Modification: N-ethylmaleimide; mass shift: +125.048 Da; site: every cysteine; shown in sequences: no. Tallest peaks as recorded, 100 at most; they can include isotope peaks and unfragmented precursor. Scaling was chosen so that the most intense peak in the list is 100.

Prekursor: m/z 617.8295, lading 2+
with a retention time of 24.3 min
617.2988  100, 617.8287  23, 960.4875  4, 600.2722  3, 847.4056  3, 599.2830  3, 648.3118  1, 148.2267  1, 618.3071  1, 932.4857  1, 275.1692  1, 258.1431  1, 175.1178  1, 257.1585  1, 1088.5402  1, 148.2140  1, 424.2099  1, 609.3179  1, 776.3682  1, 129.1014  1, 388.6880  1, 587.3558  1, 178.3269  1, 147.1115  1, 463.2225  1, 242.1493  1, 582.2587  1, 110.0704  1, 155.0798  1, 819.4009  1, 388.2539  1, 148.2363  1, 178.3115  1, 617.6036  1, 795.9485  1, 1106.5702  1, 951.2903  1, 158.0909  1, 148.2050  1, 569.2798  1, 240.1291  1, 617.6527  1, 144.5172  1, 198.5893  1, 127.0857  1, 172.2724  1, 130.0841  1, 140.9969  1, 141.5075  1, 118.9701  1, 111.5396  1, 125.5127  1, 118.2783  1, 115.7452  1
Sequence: NRYVDQAIQK
Confidence: high, 98%
Chemical formula: C53H87N17O17
Theoretical neutral mass: 1233.6466 Da
Matched intensity: 26%
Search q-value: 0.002
Protein match: GDA1/CD39 (Nucleoside phosphatase) family-domain containing protein (FGENESH: predicted gene_1.534, A0A0K3C765)
Location: 250-259
Taxon: Rhodotorula toruloides
Measured neutral mass: 1233.644 Da
Order not shown by the fragments: N1-D5
Peak labels:
129.1014 → y1-H2O
130.0841 → y1-NH3
147.1115 → y1
242.1493 → int. IQ
257.1585 → y2-H2O
258.1431 → y2-NH3
275.1692 → y2
388.2539 → y3
388.6880 → b6²⁺
424.2099 → b7²⁺
587.3558 → y5
609.3179 → p-NH3²⁺
617.8287 → p²⁺
648.3118 → b5
776.3682 → b6
847.4056 → b7
960.4875 → b8
1088.5402 → b9

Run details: The study covers Yarrowia lipolytica and Rhodotorula toruloides. Protein cleavage by trypsin. Precursor fragmentation: HCD.